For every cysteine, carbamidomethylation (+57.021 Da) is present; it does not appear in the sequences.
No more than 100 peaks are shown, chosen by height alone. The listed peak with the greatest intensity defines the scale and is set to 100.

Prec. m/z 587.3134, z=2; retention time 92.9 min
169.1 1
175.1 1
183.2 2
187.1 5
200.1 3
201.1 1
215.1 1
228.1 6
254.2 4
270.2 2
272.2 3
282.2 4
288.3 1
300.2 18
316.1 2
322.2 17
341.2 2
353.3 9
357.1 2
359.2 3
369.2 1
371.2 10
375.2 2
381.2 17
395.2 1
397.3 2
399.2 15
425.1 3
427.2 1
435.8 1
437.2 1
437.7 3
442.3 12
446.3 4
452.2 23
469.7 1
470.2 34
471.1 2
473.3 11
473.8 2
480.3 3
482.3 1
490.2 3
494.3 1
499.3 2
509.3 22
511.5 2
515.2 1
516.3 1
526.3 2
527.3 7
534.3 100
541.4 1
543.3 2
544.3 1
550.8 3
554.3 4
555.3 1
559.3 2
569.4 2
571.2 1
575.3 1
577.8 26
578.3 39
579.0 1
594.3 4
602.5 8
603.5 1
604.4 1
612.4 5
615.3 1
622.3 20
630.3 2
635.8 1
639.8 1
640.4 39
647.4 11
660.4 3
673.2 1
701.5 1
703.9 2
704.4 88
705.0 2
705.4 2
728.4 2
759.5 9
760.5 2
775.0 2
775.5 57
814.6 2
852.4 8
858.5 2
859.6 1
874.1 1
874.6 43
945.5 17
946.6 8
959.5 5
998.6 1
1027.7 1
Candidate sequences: {"EGIVAGLPDFR": 0.99}
Formula: C53H84N14O16
Error: -5.7 ppm
Cleavages seen: 7 of 10
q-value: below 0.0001
Organism: Prymnesium parvum
Order not shown by the fragments: E1-G2, P8-D9, F10-R11
Identified fragments:
b2 187.1
a3 272.2
b3-H2O 282.2
b3 300.2
y2 322.2
a4 371.2
b4-H2O 381.2
b4 399.2
y8 2+ 437.7
a5 442.3
b5-H2O 452.2
b5 470.2
b5 13C 471.1
b6-H2O 509.3
b6 527.3
y4 534.3
p-H2O 2+ 578.3
a7 612.4
b7-H2O 622.3
y5-NH3 630.3
b7 640.4
y5 647.4
y6 704.4
y7 775.5
b9 852.4
y8 874.6

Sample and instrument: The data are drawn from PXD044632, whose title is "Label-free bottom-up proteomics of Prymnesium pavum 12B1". The specimen is from Prymnesium parvum. Sample conditions: strain: 12B1; material: lyophilized cell pellet; extract: tryptic peptides (urea/SDS lysate). Proteolysis: trypsin. For these measurements the instrument was Orbitrap Fusion and fragmentation was done by CID. Low-resolution MS/MS; allow 0.5 m/z on fragment masses.